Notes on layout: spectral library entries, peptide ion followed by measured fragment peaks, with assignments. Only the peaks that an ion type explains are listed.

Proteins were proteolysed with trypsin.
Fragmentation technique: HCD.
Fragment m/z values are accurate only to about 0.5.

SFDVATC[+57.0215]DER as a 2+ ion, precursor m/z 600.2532
120.13 16 imm F
175.19 13 y1
207.13 100 a2
235.15 24 b2
286.15 3 y2-H2O
304.20 36 y2
350.13 35 b3
351.10 4 b3 iso1
421.24 5 a4
562.18 3 y4-NH3
579.26 7 y4
680.33 24 y5
681.24 8 y5 iso1
733.37 3 y6-H2O
751.34 34 y6
850.46 21 y7
851.44 10 y7 iso1
947.49 5 y8-H2O
948.46 5 y8-NH3
965.48 34 y8
966.44 14 y8 iso1
Probability: 99%

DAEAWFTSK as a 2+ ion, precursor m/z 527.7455
120.08 25 imm F
129.12 22 y1-H2O
147.14 24 y1
169.06 8 b2-H2O
187.10 100 b2
216.13 11 y2-H2O
234.14 42 y2
288.22 7 a3
316.06 17 b3
335.18 53 y3
369.22 13 b4-H2O
387.22 14 b4
464.29 15 y4-H2O
482.31 53 y4
483.33 15 y4 iso1
668.36 19 y5
669.40 10 y5 iso1
739.43 42 y6
740.36 18 y6 iso1
850.45 9 y7-H2O
868.43 13 y7
869.45 8 y7 iso1
Probability: 99%